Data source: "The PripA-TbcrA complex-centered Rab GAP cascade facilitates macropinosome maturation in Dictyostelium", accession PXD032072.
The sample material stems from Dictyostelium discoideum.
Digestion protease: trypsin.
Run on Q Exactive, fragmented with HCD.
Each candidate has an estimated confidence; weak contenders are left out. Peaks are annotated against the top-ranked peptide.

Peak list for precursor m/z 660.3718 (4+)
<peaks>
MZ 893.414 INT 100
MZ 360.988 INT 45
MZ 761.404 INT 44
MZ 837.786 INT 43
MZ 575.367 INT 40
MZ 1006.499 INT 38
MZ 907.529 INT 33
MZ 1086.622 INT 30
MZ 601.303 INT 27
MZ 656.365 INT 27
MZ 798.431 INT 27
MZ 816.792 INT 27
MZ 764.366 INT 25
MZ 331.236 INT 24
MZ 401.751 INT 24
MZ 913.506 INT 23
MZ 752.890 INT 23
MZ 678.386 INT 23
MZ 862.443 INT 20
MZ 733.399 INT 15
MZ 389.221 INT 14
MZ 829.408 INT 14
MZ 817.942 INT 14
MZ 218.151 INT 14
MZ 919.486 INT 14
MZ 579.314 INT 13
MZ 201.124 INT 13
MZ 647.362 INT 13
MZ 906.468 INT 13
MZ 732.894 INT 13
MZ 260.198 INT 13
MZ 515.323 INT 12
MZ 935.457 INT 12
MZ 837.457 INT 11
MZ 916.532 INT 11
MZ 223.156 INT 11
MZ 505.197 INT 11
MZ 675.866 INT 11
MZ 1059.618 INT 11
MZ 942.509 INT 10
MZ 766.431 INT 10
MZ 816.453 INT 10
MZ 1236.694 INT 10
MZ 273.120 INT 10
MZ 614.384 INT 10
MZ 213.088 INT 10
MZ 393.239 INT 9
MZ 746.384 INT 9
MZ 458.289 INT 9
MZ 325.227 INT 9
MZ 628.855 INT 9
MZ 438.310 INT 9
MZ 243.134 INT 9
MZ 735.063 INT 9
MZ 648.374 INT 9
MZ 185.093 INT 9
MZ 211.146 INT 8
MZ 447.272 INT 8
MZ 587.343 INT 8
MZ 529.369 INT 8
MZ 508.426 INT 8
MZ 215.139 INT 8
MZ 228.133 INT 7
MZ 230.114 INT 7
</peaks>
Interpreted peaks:
b5	575.367
y8	907.529
y3	331.236
b7++	401.751
y6	678.386
y15++	862.443
y13++	733.399
y5	579.314
y2	260.198
y5-CH4SO	515.323
y22+++	837.457
y11	1236.694
y6-CH4SO	614.384
b7-NH3++	393.239
b8++	458.289
b11-H2O++	628.855
b4	438.310
b4-NH3++	211.146
int PLVH	447.272
b10++	587.343
Proposed peptides:
* KPLVHINLEETQLDTTKVTM[Oxidation]ALK (confidence 0.99)
Elemental formula: C116H200N30O37S; Explained intensity: 28%; Cleavages seen: 12 of 22; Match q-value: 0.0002; Protein: Leucine-rich repeat-containing protein (DDB_G0293920, Q54B43); Organism: Dictyostelium discoideum; Observed mass: 2637.458 Da; Stretches of unproven order: P2-V4, I6-N7, T11-Q12, L13-T15, T16-K17, T19-M20, L22-K23